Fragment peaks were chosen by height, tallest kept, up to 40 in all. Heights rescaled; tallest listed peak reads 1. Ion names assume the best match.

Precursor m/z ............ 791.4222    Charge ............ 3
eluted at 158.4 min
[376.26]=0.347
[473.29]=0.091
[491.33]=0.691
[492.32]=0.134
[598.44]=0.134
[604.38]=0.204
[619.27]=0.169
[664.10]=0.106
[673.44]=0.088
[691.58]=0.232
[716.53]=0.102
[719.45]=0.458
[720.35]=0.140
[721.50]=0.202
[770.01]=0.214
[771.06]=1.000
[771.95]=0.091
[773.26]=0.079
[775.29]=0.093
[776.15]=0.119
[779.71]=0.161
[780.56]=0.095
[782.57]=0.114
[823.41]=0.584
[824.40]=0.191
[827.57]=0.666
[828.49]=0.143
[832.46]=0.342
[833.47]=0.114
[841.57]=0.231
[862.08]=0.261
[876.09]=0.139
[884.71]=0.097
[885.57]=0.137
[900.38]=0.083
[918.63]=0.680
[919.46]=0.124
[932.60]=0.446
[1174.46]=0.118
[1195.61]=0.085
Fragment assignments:
- 376.26: y1 +K(tmt)
- 491.33: y2 +D
- 604.38: y3 +I
- 719.45: y4 +S(fo)
- 832.46: y5 +I
- 691.58: y10++
- 775.29: y12++ +PA
- 823.41: b5
- 1195.61: b9
- 598.44: b9++
- 664.10: b10++ +M
- 721.50: b11++ +D
- 771.06: b12++ +V
- 827.57: b13++ +I
- 473.29: y2-H2O
- 876.09: b14-H2O++
- 932.60: b15-H2O++
- 492.32: y2 iso1
- 720.35: y4 iso1
- 824.40: b5 iso1
- 833.47: y5 iso1
Hits: {"(tmt)-TDITYPAGFMDVIS(fo)IDK(tmt)": "probable"}
Modified residues: a TMT 6/10/11-plex tag on the N-terminus, formylation on S14 and a TMT 6/10/11-plex tag on K17
Chemical formula: C102[13C]8H172N20[15N]2O33S
Explained intensity: 67%
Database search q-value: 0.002
From protein: Small ribosomal subunit protein eS4, X isoform (RPS4X, P62701)
Position in protein: 78-94
Species: Homo sapiens
Measured neutral mass: 2371.245 Da
Order not fixed by the main ion series: T1-Y5, P6-A7, G8-F9

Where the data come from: Material from Homo sapiens was analysed. The sample: strain: OCI-AML3; material: cells. Digest: trypsin. Acquired with CID fragmentation. Fragment m/z values are accurate only to about 0.5.